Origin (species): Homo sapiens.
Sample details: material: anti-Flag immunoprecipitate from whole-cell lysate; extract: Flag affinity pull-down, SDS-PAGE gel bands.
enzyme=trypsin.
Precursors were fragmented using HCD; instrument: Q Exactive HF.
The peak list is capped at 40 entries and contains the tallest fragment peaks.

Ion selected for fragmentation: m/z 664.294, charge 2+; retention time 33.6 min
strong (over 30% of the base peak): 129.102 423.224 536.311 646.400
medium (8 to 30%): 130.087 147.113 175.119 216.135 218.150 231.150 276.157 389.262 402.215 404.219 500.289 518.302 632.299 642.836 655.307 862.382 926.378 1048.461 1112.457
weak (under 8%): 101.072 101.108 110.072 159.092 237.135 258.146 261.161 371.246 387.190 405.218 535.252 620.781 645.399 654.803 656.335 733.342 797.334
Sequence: SKWEM(+15.99)DTSEAK (confidence 0.99)
Modified residues: oxidation on M5 | Elemental formula: C55H86N14O22S | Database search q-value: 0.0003 | Measured neutral mass: 1326.573 Da
Ions assigned: 147.113 [y1], 218.150 [y2], 797.334 [y7], 926.378 [y8], 1112.457 [y9], 620.781 [y10^2], 216.135 [b2], 402.215 [b3], 129.102 [y1-18], 130.087 [y1-17], 862.382 [y8-64], 1048.461 [y9-64], 632.299 [precursor-64^2], 101.108 [imm K], 159.092 [imm W]